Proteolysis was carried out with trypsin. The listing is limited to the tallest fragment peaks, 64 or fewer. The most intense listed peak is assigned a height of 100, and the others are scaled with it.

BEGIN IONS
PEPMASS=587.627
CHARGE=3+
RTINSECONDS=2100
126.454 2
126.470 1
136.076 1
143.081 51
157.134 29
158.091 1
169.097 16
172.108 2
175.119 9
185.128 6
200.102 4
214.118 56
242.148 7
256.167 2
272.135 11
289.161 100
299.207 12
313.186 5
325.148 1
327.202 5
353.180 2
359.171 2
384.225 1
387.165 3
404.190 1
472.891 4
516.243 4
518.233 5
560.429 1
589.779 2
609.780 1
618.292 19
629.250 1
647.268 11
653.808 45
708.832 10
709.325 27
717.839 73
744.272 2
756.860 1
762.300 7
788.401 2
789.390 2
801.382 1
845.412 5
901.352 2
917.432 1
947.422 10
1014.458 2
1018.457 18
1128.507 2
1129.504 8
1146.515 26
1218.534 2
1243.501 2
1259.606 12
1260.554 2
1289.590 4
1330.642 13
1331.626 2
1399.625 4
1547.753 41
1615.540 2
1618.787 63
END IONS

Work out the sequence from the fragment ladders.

The precursor's neutral mass is 1759.859 Da, given m/z 587.627 and charge 3+.

y series, read from the C-terminus, starting from water plus a proton (19.018):
y1 175.119: +156.101 = R
y2 289.161: +114.042 = N
y3 404.190: +115.029 = D
y4 518.233: +114.043 = N
y5 647.268: +129.035 = E
y6 762.300: +115.032 = D
y? 1547.753: +785.453 = residues not identified by this step
y? 1618.787: +71.034 = A
Delta (MH+ - last y): 142.08 = tentatively A + A

Reading from the N-terminal end, the b series starts at a proton (1.007):
b2 143.081: +142.074 = tentatively A + A
b3 214.118: +71.037 = A
b4 327.202: +113.084 = L/I

The complement of y 762.300 lies 672.37 from b 327.202: residues not identified by this step

The steps fix [142.074]AL[672.37]DENDNR, where a mass stands for residues that they leave open. Any L could be I.

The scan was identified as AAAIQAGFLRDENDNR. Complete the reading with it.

142.074 Da is AA, whose residues add up to 142.074.
672.37 Da is QAGFLR, whose residues add up to 672.371.
Total: 1759.860 Da calculated, 1759.859 Da from the precursor.

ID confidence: near certain
Marked peaks:
- 143.08: b2
- 157.13: int. AI-28
- 158.09: y1-17
- 172.11: int. QA-28
- 175.12: y1
- 185.13: int. AI
- 200.10: int. QA
- 214.12: b3
- 242.15: int. IQ
- 256.17: int. AAI
- 272.14: y2-17
- 289.16: y2
- 299.21: a4
- 313.19: int. AIQ
- 327.20: b4
- 384.23: int. AAIQ
- 387.17: y3-17
- 404.19: y3
- 516.24: y8^2
- 518.23: y4
- 589.78: y9^2
- 609.78: y10-17^2
- 618.29: y10^2
- 647.27: y5
- 653.81: y11^2
- 708.83: y12-18^2
- 709.33: y12-17^2
- 717.84: y12^2
- 762.30: y6
- 801.38: y14-17^2
- 845.41: y15^2
- 1014.46: y8-17
- 1218.53: y10-17
- 1289.59: y11-17
- 1547.75: y13
- 1618.79: y14